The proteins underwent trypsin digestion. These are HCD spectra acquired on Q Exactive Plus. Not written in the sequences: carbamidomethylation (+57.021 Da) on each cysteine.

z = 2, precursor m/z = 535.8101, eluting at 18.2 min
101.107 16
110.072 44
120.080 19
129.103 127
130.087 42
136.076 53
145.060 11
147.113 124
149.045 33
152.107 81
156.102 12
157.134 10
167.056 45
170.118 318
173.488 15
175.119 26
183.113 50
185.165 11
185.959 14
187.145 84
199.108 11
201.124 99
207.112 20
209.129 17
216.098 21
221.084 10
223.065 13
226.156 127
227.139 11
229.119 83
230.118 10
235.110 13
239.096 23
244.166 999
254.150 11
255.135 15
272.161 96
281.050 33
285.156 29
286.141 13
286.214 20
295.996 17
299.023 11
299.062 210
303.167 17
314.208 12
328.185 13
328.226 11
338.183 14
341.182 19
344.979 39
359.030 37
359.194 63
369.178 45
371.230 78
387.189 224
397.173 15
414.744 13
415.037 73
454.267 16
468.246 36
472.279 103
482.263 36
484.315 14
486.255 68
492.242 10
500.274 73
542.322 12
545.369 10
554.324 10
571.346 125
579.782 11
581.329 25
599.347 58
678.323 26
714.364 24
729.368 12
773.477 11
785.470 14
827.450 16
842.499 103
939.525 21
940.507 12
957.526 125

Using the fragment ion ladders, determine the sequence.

The 2+ precursor ion, m/z 535.8101, has neutral mass 1069.606 Da.

y ions in order from the C-terminus, measured from water plus a proton (19.018):
y1 147.113: +128.095 = K
y2 244.166: +97.053 = P
y3 359.194: +115.028 = D
y4 472.279: +113.085 = L/I
y? 785.470: +313.191 = a gap, left open
y? 842.499: +57.029 = G
y? 957.526: +115.027 = D
Step from the final y ion to the whole peptide (MH+): 113.09 = L/I

For the b series, read from the N-terminus and start from a proton (1.007):
b2 229.119: +228.112 = a gap that may be D + L/I, or E + V, or M + P (this step gives no order)
b3 286.141: +57.022 = G
b? 486.255: +200.114 = a gap that may be L/I + S, or T + V (this step gives no order)
b? 599.347: +113.092 = L/I
b? 827.450: +228.103 = a gap that may be D + L/I, or E + V, or M + P, or N + N (this step gives no order)
Remaining mass between the last b ion and MH+ - H2O: 225.15 = a gap that may be K + P (this step gives no order)

These singly charged ions give only part of the sequence: LDG(200.114 Da)LLDPK. L = Leu or Ile.

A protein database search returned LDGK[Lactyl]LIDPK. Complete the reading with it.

200.114: K[Lactyl], 200.116 by calculation
Whole peptide: calculated 1069.602 Da, measured 1069.606.

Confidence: 0.90
Annotation: imm. K 101.107, y_1-H2O 129.103, y_1-NH3 130.087, y_1 147.113, a_2 201.124, y_2-H2O 226.156, y_2-NH3 227.139, b_2 229.119, y_2 244.166, b_3 286.141, int K[Lactyl]L-CO 286.214, int K[Lactyl]L 314.208, y_3-H2O 341.182, y_3 359.194, int GK[Lactyl]L 371.230, y_4-H2O 454.267, b_4-H2O 468.246, y_4 472.279, int GK[Lactyl]LI 484.315, b_4 486.255, int K[Lactyl]LID 542.322, a_5 571.346, b_5-H2O 581.329, b_5 599.347, y_6 785.470, b_7 827.450, y_7 842.499, y_8-H2O 939.525, y_8-NH3 940.507, y_8 957.526